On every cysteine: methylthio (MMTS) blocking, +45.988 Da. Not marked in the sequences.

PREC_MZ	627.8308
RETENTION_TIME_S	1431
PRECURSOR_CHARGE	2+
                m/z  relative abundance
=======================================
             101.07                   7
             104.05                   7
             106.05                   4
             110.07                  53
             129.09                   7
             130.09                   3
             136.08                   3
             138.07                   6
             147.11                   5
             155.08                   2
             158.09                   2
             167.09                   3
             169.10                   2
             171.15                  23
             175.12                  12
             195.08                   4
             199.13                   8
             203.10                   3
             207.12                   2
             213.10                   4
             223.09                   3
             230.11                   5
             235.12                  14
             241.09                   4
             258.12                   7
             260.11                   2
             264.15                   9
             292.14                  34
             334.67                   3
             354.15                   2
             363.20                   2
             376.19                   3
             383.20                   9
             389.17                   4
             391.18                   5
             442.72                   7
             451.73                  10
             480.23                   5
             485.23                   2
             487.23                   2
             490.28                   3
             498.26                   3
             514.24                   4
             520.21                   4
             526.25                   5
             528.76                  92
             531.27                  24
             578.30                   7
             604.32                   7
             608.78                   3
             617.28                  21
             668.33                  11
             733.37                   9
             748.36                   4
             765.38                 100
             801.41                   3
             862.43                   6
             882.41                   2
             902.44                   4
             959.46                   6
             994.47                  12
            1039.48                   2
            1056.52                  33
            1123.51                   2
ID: VVPGHPHPAGMR (99%)
Modified residues: none; Calculated monoisotopic mass: 1253.6451 Da; Mass error: +1.5 ppm; Explained intensity: 69%; Backbone bonds with an ion: 8 of 11; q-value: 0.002; Species: Gallus gallus; Measured neutral mass: 1253.647 Da; Termini: one end was not made by the enzyme; Order taken from the database: P8-M11
Labelled peaks:
mz,ion
765.38,y7
528.76,y10 2+
110.07,imm. H
292.14,int PGH
1056.52,y10
531.27,y5
235.12,int HP
175.12,y1
668.33,y6
451.73,y8 2+
383.20,y7 2+
104.05,imm. M
578.30,y11 2+
959.46,y9
526.25,int PGHPH
480.23,y9 2+
748.36,y7-NH3
902.44,y8
514.24,y5-NH3
334.67,y6 2+
490.28,b5
155.08,int PG
1039.48,y10-NH3
207.12,int HP-CO
260.11,int AGM
158.09,y1-NH3
169.10,int PA

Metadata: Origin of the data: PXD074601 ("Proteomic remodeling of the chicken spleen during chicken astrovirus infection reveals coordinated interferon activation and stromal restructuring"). This one is from Gallus gallus. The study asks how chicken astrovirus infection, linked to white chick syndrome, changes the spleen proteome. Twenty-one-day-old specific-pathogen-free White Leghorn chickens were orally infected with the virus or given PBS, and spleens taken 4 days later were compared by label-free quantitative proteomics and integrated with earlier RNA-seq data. Sample conditions: strain: specific-pathogen-free White Leghorn; material: spleen; time: 4 days post-infection. Peptides were produced with trypsin as the protease. Instrument used: Q Exactive.